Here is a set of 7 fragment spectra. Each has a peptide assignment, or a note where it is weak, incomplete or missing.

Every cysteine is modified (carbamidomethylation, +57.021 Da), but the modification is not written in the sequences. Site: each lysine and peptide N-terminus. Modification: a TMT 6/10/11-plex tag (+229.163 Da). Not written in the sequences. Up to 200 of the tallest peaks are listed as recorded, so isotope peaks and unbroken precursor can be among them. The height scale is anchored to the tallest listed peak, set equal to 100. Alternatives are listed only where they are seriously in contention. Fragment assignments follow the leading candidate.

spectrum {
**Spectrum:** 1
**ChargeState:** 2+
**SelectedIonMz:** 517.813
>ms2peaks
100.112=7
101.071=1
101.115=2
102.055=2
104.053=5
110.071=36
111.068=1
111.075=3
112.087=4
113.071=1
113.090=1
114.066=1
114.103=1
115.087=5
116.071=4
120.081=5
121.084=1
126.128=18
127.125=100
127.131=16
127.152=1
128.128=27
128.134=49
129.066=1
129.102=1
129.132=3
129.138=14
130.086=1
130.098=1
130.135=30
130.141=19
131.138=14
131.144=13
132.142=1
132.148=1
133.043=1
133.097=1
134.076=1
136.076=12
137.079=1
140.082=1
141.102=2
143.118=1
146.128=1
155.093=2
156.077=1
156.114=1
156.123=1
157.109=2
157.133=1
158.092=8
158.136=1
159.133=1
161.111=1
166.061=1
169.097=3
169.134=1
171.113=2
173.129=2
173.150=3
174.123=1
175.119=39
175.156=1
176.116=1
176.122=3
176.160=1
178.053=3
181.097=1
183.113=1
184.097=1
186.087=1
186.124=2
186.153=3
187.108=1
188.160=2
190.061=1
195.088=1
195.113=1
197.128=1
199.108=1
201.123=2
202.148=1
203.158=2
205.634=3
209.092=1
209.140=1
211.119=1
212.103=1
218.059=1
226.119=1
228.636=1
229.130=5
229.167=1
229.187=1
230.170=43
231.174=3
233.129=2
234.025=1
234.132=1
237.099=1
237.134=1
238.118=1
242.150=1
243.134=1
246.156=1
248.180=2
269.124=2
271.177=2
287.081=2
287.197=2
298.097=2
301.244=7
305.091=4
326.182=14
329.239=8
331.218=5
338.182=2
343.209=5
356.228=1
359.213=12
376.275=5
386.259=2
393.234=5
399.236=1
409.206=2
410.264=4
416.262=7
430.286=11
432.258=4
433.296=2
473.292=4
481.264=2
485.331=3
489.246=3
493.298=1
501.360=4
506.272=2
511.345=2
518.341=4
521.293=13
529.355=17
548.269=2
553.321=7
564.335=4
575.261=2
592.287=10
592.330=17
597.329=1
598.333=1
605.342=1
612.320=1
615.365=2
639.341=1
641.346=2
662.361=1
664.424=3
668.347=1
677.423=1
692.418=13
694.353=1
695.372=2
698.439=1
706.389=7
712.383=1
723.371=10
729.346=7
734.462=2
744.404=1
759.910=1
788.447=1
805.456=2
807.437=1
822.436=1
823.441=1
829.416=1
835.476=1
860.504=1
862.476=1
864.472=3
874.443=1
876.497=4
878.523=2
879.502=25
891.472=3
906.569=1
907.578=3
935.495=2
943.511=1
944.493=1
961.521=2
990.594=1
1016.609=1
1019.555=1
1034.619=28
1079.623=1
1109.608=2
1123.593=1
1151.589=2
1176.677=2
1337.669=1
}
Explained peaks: 175.119 = y1; 246.156 = y2; 343.209 = y3; 506.272 = y4; 605.342 = y5; 706.389 = y6; 329.239 = b1; 430.286 = b2; 529.355 = b3; 692.418 = b4; 860.504 = b6; 157.109 = y1-18; 158.092 = y1-17; 229.130 = y2-17; 326.182 = y3-17; 489.246 = y4-17; 511.345 = b3-18; 301.244 = a1; 501.360 = a3; 664.424 = a4; 1034.619 = precursor; 112.087 = imm(R-17); 136.076 = imm(Y); 230.170 = whole tag; 126.128 = reporter ion; 127.125 = reporter ion; 127.131 = reporter ion; 128.128 = reporter ion; 128.134 = reporter ion; 129.132 = reporter ion; 129.138 = reporter ion; 130.135 = reporter ion; 130.141 = reporter ion; 131.138 = reporter ion; 131.144 = reporter ion; 113.090 = imm(R-17) isotope; 132.142 = reporter ion isotope; 132.148 = reporter ion isotope; 137.079 = imm(Y) isotope; 176.122 = y1 isotope; 231.174 = whole tag isotope
Assignment: VTVYPAR (high)

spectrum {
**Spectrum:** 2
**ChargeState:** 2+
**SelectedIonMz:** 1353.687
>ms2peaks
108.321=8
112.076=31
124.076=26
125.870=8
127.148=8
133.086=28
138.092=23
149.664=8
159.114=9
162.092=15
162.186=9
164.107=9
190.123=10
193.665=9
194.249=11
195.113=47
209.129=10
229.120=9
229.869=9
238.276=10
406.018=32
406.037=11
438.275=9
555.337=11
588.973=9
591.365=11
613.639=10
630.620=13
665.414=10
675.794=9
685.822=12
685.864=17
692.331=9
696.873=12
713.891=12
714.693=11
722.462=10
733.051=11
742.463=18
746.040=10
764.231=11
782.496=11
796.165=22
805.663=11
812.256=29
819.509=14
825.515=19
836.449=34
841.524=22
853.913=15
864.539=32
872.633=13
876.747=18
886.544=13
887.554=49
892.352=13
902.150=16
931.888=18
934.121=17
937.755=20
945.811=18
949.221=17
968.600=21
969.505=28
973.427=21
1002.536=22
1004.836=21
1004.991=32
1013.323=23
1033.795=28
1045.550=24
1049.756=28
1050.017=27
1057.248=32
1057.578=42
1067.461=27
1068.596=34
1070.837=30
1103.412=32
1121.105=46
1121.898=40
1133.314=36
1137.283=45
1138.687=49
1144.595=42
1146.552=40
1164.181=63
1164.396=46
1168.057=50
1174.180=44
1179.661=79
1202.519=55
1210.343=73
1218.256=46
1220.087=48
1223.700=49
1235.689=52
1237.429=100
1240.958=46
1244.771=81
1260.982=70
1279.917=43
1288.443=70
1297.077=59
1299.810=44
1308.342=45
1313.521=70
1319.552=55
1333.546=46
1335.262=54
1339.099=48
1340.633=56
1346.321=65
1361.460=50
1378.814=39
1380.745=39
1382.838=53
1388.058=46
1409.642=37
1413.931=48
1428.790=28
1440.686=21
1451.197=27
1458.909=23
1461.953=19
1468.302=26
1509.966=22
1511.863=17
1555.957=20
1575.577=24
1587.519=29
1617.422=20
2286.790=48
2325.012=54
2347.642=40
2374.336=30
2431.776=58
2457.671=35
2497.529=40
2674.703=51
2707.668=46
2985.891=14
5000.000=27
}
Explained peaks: none made
Assignment: unknown

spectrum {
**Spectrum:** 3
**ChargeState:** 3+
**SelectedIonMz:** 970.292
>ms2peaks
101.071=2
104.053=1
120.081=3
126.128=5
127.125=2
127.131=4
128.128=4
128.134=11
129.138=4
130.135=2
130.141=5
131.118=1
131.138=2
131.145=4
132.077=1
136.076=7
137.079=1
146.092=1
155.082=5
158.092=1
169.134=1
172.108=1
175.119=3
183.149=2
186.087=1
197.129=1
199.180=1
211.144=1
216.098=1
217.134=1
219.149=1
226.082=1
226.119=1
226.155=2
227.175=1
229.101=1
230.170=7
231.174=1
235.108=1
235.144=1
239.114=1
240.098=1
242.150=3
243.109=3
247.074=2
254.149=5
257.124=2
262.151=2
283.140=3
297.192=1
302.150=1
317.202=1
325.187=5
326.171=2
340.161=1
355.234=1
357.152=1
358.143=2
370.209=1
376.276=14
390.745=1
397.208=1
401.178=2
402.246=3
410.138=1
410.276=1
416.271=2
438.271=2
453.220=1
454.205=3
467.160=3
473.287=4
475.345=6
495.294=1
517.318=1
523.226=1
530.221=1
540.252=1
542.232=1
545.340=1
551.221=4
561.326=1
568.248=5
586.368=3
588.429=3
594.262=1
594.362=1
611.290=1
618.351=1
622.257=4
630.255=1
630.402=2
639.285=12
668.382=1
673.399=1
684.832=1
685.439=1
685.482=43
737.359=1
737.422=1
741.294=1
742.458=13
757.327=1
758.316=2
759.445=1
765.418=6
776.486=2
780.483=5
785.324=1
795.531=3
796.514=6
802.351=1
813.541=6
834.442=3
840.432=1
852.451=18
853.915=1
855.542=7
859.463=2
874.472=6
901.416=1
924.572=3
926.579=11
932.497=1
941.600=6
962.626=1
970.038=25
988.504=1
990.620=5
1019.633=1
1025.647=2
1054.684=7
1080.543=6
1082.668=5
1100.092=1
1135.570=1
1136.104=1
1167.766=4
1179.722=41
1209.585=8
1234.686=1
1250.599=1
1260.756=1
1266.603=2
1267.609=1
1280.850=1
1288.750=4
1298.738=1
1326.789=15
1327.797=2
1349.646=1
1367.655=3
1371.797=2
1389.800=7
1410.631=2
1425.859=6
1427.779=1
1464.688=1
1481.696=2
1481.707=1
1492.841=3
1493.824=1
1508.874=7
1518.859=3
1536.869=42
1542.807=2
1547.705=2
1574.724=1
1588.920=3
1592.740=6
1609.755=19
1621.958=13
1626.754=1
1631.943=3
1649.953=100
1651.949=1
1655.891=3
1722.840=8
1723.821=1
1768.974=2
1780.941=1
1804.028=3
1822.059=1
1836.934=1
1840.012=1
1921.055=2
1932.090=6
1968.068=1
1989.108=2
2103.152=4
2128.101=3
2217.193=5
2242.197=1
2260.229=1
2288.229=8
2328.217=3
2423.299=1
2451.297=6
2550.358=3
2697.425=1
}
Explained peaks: none made
Assignment: unassigned

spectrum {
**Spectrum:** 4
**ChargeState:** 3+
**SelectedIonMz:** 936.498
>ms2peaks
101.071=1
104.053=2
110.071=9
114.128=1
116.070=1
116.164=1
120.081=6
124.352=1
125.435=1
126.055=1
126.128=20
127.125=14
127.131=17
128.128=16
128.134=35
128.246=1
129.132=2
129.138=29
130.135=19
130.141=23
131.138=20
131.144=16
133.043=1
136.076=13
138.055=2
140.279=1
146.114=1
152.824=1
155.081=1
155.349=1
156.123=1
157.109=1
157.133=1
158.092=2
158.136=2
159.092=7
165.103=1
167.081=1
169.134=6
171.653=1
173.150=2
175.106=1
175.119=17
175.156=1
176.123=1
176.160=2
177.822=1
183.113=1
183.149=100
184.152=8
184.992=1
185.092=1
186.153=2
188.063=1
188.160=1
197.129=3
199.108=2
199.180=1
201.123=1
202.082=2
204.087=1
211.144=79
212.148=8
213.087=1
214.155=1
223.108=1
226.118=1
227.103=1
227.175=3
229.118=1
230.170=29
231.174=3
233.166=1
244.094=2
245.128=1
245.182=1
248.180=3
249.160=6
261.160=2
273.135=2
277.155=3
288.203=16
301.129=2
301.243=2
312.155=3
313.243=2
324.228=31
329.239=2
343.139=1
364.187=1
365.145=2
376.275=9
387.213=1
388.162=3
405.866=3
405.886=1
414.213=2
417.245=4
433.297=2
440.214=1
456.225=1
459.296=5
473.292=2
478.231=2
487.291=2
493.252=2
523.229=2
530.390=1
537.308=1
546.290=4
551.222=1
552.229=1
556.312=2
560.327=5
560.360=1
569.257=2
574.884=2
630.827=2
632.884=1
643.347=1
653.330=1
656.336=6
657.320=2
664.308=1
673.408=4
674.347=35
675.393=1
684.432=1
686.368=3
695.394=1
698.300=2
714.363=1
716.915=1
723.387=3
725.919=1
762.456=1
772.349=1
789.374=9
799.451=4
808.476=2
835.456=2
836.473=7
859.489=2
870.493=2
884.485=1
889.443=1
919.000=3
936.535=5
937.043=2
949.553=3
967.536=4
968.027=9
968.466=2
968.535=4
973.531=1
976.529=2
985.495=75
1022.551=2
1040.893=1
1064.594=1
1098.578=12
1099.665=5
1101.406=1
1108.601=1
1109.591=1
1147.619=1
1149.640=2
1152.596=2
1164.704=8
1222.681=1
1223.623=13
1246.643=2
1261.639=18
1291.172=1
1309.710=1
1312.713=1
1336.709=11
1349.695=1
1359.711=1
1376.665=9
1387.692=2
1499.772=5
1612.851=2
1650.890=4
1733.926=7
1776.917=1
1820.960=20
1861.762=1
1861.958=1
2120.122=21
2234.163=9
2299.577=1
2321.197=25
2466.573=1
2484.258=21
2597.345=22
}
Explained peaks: none made
Assignment: none found

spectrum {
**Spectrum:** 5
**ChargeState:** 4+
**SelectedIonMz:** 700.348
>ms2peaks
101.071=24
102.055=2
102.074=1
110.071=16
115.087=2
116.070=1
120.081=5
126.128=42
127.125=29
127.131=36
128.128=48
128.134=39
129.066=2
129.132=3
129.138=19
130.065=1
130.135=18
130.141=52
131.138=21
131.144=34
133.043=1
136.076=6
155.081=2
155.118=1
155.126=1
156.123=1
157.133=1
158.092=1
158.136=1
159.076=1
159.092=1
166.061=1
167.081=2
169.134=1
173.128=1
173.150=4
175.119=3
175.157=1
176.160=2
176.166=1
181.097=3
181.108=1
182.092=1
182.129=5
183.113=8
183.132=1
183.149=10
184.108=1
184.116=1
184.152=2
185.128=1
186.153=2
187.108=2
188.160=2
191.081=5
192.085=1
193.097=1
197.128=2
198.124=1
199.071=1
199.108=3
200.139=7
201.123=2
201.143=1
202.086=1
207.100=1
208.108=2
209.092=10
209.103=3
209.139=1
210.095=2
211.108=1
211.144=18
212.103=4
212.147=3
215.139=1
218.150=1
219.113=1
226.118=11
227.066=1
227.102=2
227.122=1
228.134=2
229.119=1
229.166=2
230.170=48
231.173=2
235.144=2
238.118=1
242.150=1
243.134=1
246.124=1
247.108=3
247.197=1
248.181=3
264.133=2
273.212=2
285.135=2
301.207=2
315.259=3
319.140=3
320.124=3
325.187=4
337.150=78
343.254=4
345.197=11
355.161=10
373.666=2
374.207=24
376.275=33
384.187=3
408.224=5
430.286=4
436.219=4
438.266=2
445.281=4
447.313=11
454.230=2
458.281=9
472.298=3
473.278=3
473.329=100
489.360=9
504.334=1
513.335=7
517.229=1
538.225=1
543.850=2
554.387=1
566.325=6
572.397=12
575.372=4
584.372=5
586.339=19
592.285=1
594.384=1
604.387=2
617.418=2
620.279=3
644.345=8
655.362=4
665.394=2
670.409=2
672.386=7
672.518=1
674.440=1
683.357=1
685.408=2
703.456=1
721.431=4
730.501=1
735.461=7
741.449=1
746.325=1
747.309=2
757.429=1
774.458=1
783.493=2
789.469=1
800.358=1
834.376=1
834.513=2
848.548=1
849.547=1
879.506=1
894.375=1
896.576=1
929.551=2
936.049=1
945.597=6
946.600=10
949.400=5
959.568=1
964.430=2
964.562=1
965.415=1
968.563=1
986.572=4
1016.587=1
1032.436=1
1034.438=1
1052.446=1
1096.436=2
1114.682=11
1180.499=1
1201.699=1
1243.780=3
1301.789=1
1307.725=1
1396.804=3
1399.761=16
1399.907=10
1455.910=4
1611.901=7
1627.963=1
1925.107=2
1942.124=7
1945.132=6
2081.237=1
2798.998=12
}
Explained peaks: none made
Assignment: no reliable match

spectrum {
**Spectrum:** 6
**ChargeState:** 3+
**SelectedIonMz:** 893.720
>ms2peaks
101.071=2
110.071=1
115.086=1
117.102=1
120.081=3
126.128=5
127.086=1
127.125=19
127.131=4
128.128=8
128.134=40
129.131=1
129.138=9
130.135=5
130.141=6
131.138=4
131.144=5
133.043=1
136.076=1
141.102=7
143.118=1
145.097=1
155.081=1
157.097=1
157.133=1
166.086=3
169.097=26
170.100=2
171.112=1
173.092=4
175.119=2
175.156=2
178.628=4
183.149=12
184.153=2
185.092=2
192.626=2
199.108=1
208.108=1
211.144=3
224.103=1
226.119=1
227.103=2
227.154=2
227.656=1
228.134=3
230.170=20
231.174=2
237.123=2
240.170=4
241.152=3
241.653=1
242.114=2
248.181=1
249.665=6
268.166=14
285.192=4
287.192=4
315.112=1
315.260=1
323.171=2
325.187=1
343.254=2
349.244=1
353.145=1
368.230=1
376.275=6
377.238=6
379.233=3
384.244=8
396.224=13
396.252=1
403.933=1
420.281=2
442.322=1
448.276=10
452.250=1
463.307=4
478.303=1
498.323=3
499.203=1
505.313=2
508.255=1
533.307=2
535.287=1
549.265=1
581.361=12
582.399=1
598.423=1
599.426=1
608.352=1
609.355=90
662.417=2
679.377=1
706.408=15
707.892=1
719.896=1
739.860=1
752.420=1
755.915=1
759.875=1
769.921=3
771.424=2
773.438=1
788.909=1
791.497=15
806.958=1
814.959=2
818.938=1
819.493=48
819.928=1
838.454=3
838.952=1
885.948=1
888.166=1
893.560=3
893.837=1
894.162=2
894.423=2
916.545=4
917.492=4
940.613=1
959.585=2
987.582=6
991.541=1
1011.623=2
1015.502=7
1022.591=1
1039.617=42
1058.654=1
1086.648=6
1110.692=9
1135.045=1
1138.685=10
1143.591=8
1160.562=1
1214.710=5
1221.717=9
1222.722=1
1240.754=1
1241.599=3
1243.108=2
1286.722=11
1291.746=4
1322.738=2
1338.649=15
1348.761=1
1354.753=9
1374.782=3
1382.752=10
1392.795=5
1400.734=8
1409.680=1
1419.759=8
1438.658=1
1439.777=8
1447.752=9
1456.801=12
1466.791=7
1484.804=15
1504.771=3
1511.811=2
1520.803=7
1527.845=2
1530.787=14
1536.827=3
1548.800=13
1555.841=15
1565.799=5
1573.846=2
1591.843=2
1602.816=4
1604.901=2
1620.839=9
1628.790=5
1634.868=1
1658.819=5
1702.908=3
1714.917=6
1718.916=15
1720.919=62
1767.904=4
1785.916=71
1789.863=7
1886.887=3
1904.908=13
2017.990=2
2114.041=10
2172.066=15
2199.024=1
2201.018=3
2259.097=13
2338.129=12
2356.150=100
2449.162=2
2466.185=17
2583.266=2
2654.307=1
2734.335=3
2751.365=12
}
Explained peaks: none made
Assignment: unidentified

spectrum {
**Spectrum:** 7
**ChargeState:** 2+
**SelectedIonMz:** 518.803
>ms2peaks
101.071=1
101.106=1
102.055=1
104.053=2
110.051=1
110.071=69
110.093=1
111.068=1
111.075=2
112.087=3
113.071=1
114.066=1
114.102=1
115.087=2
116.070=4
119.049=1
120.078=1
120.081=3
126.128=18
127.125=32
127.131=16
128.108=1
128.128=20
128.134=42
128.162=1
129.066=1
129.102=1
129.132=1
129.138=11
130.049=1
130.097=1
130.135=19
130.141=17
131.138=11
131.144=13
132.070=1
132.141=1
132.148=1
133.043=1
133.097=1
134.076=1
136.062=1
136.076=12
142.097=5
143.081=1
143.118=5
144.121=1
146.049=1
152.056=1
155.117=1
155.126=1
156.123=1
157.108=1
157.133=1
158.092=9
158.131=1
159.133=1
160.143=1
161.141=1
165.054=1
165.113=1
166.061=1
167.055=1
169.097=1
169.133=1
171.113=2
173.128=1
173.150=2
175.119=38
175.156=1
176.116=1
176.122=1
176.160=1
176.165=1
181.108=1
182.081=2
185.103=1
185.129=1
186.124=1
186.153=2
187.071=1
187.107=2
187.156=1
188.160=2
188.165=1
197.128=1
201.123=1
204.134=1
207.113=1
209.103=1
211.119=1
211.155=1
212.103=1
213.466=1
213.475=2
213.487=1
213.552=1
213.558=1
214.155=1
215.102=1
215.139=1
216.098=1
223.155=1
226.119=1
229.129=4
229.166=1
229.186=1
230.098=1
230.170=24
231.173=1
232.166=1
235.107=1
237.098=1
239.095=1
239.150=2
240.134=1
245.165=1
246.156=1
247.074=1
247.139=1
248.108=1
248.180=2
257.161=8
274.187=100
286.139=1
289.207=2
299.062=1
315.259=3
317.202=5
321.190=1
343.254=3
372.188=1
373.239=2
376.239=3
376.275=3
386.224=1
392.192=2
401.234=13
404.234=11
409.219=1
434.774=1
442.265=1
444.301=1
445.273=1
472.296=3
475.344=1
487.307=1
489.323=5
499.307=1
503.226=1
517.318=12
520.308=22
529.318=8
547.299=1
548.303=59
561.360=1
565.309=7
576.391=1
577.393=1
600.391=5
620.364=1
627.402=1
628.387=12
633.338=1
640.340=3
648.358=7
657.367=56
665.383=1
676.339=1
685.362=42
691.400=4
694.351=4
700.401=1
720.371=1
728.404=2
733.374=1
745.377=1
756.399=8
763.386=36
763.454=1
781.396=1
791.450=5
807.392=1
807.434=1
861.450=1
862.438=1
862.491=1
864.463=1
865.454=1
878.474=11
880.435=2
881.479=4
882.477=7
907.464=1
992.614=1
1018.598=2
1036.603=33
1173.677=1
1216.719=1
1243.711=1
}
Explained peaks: 175.119 = y1; 246.156 = y2; 409.219 = y3; 565.309 = y5; 694.351 = y6; 343.254 = b1; 472.296 = b2; 529.318 = b3; 628.387 = b4; 791.450 = b5; 862.491 = b6; 157.108 = y1-18; 158.092 = y1-17; 229.129 = y2-17; 392.192 = y3-17; 676.339 = y6-18; 315.259 = a1; 444.301 = a2; 600.391 = a4; 763.454 = a5; 1036.603 = precursor; 102.055 = imm(E); 112.087 = imm(R-17); 136.076 = imm(Y); 230.170 = whole tag; 126.128 = reporter ion; 127.125 = reporter ion; 127.131 = reporter ion; 128.128 = reporter ion; 128.134 = reporter ion; 129.132 = reporter ion; 129.138 = reporter ion; 130.135 = reporter ion; 130.141 = reporter ion; 131.138 = reporter ion; 131.144 = reporter ion; 132.141 = reporter ion isotope; 132.148 = reporter ion isotope; 176.122 = y1 isotope; 231.173 = whole tag isotope
Assignment: IEGVYAR (moderate)

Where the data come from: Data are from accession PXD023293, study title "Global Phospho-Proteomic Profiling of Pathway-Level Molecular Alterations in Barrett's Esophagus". The sample originates from Homo sapiens. The protease used was trypsin. Recorded on Q Exactive HF-X. The peak lists were processed by MaxQuant, which moves fragments of known charge to their 1+ m/z.